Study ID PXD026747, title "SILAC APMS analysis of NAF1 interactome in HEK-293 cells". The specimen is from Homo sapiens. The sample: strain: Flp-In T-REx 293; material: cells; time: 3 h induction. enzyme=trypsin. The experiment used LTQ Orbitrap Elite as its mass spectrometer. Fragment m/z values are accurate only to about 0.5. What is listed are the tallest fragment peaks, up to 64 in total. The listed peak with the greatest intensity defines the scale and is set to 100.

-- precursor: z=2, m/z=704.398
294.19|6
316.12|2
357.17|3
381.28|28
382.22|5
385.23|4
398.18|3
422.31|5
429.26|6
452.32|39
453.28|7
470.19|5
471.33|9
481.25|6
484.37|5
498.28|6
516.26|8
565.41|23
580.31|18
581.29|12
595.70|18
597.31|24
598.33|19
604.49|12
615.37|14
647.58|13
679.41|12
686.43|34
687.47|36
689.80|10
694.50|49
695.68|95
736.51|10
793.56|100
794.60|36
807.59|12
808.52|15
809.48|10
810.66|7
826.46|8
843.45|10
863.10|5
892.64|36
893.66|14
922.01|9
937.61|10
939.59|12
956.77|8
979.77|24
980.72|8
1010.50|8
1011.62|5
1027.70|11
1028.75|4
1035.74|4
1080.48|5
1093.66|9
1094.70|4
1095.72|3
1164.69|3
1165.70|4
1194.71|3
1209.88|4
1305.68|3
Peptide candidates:
- LSNNSVVEIASLR(+6) (confident, 99%)
Mods: a heavy SILAC label on R13
Chemical formula: C53[13C]6H104N18O21
Theoretical neutral mass: 1406.7825 Da
Matched intensity: 69%
Cleavages seen: 10 of 12
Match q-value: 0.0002
Measured neutral mass: 1406.781 Da
Fragment annotation:
793.56  y7
695.68  prec-H2O(2+)
694.50  y6
452.32  y4
892.64  y8
794.60  y7 13C
686.43  a7
381.28  y3
597.31  b6-H2O
979.77  y9
565.41  y5
893.66  y8 13C
615.37  b6
604.49  y11(2+)
939.59  b9-NH3
1027.70  b10
843.45  b8
1093.66  y10
1010.50  b10-NH3
826.46  b8-NH3
980.72  y9 13C
516.26  b5
453.28  y4 13C
498.28  b5-H2O
429.26  b4
294.19  y2
1011.62  b10-NH3 13C
382.22  y3 13C
1094.70  y10 13C
1028.75  b10 13C